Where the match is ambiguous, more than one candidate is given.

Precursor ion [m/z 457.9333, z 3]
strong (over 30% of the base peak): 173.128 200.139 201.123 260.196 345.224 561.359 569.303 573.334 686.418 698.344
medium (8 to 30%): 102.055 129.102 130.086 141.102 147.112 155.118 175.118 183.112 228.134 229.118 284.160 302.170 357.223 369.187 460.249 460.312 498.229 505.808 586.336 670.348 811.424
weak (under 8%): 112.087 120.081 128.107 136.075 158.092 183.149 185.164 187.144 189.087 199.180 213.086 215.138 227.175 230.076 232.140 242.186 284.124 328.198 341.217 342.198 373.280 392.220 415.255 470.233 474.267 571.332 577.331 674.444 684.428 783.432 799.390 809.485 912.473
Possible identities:
  SIRPDEITSILK (0.99)
PTMs: none
Precursor error: +0.8 ppm
Matched intensity: 57%
Backbone bonds with an ion: 9 of 11
Measured neutral mass: 1370.778 Da
Annotation: 147.112 [y1]; 260.196 [y2]; 373.280 [y3]; 187.144 [y3²⁺]; 460.312 [y4]; 561.359 [y5]; 674.444 [y6]; 586.336 [y10²⁺]; 201.123 [b2]; 357.223 [b3]; 569.303 [b5]; 698.344 [b6]; 811.424 [b7]; 912.473 [b8]; 129.102 [y1-H2O]; 130.086 [y1-NH3]; 242.186 [y2-H2O]; 577.331 [y10-H2O²⁺]; 183.112 [b2-H2O]; 173.128 [a2]; 670.348 [a6]; 783.432 [a7]; 189.087 [internal TS]; 199.180 [internal IL-CO]; 213.086 [internal PD]; 215.138 [internal IT]; 227.175 [internal IL]; 284.160 [internal ITS-H2O]; 302.170 [internal ITS]; 369.187 [internal RPD]; 415.255 [internal ITSI]; 498.229 [internal RPDE]; 102.055 [imm. E]; 112.087 [imm. R-NH3]

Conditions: Sample origin: Moorella thermoacetica ATCC 39073. Sample conditions: strain: ATCC 39073; material: spores; treatment: sporulation at 55 °C; medium: meat liver agar; extract: total spore protein extract. Digest: trypsin. Acquired on Exactive Plus with HCD.